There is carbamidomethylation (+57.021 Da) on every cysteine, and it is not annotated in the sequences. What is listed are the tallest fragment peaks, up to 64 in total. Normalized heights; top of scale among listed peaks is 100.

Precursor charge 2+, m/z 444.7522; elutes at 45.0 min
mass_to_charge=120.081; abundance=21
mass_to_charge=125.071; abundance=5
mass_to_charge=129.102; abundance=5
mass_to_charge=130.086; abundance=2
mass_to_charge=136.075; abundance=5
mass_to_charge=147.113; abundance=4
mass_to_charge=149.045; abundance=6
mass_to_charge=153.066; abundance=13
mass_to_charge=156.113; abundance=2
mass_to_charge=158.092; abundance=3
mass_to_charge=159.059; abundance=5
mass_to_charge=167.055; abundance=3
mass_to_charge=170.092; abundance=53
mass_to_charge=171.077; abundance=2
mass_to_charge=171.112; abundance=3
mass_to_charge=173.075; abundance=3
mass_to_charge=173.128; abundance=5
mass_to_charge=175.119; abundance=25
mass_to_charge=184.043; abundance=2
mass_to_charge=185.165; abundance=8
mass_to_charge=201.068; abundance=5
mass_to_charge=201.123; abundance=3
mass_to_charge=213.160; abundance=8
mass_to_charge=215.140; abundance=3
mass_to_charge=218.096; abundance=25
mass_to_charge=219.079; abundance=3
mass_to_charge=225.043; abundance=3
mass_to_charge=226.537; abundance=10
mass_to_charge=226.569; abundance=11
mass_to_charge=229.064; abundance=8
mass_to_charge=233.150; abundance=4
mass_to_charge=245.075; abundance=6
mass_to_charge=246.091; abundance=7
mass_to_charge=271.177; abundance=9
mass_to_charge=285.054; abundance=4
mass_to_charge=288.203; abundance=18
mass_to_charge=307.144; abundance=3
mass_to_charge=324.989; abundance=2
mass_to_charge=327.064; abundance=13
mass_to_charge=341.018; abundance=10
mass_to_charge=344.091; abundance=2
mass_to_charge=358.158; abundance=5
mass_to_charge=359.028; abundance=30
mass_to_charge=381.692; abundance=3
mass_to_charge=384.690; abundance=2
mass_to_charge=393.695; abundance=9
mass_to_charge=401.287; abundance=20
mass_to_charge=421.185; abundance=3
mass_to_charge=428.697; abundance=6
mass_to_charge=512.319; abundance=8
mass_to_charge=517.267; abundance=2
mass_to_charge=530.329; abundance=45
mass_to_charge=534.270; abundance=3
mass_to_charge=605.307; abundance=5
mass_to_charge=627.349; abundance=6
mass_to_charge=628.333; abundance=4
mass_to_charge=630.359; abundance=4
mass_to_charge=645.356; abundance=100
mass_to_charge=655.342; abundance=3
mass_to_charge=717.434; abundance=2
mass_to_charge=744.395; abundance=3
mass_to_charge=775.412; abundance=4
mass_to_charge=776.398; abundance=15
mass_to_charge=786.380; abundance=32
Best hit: LGLALNCK, fairly high, 90%
Calculated monoisotopic mass: 887.4899 Da
Error: -0.0 ppm
Species: Fervidobacterium pennivorans
Measured neutral mass: 887.490 Da
Residues whose order the peaks leave open: none
Fragment annotation:
mass_to_charge=120.081; abundance=21; ion=?
mass_to_charge=125.071; abundance=5; ion=?
mass_to_charge=129.102; abundance=5; ion=y1-H2O
mass_to_charge=130.086; abundance=2; ion=y1-NH3
mass_to_charge=136.075; abundance=5; ion=?
mass_to_charge=147.113; abundance=4; ion=y1
mass_to_charge=149.045; abundance=6; ion=?
mass_to_charge=153.066; abundance=13; ion=?
mass_to_charge=156.113; abundance=2; ion=?
mass_to_charge=158.092; abundance=3; ion=?
mass_to_charge=159.059; abundance=5; ion=?
mass_to_charge=167.055; abundance=3; ion=?
mass_to_charge=170.092; abundance=53; ion=?
mass_to_charge=171.077; abundance=2; ion=?
mass_to_charge=171.112; abundance=3; ion=b2
mass_to_charge=173.075; abundance=3; ion=?
mass_to_charge=173.128; abundance=5; ion=?
mass_to_charge=175.119; abundance=25; ion=?
mass_to_charge=184.043; abundance=2; ion=?
mass_to_charge=185.165; abundance=8; ion=?
mass_to_charge=201.068; abundance=5; ion=?
mass_to_charge=201.123; abundance=3; ion=?
mass_to_charge=213.160; abundance=8; ion=?
mass_to_charge=215.140; abundance=3; ion=?
mass_to_charge=218.096; abundance=25; ion=?
mass_to_charge=219.079; abundance=3; ion=?
mass_to_charge=225.043; abundance=3; ion=?
mass_to_charge=226.537; abundance=10; ion=?
mass_to_charge=226.569; abundance=11; ion=?
mass_to_charge=229.064; abundance=8; ion=?
mass_to_charge=233.150; abundance=4; ion=?
mass_to_charge=245.075; abundance=6; ion=?
mass_to_charge=246.091; abundance=7; ion=?
mass_to_charge=271.177; abundance=9; ion=?
mass_to_charge=285.054; abundance=4; ion=?
mass_to_charge=288.203; abundance=18; ion=?
mass_to_charge=307.144; abundance=3; ion=y2
mass_to_charge=324.989; abundance=2; ion=?
mass_to_charge=327.064; abundance=13; ion=?
mass_to_charge=341.018; abundance=10; ion=?
mass_to_charge=344.091; abundance=2; ion=?
mass_to_charge=358.158; abundance=5; ion=?
mass_to_charge=359.028; abundance=30; ion=?
mass_to_charge=381.692; abundance=3; ion=?
mass_to_charge=384.690; abundance=2; ion=?
mass_to_charge=393.695; abundance=9; ion=?
mass_to_charge=401.287; abundance=20; ion=?
mass_to_charge=421.185; abundance=3; ion=y3
mass_to_charge=428.697; abundance=6; ion=?
mass_to_charge=512.319; abundance=8; ion=?
mass_to_charge=517.267; abundance=2; ion=?
mass_to_charge=530.329; abundance=45; ion=?
mass_to_charge=534.270; abundance=3; ion=y4
mass_to_charge=605.307; abundance=5; ion=y5
mass_to_charge=627.349; abundance=6; ion=?
mass_to_charge=628.333; abundance=4; ion=?
mass_to_charge=630.359; abundance=4; ion=?
mass_to_charge=645.356; abundance=100; ion=?
mass_to_charge=655.342; abundance=3; ion=?
mass_to_charge=717.434; abundance=2; ion=?
mass_to_charge=744.395; abundance=3; ion=?
mass_to_charge=775.412; abundance=4; ion=y7
mass_to_charge=776.398; abundance=15; ion=?
mass_to_charge=786.380; abundance=32; ion=?
Probably co-isolated: NMDEILR (2+), giving 175.119 = y1 | 246.091 = b2 | 288.203 = y2 | 401.287 = y3 | 530.329 = y4 | 645.356 = y5 | 776.398 = y6

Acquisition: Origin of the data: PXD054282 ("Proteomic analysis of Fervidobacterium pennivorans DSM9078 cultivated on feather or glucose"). The specimen is from Fervidobacterium pennivorans DSM 9078. Sample details: strain: DSM 9078; genome: CP003260. Digested with trypsin. Measurements were performed with Orbitrap Exploris 480 as the instrument.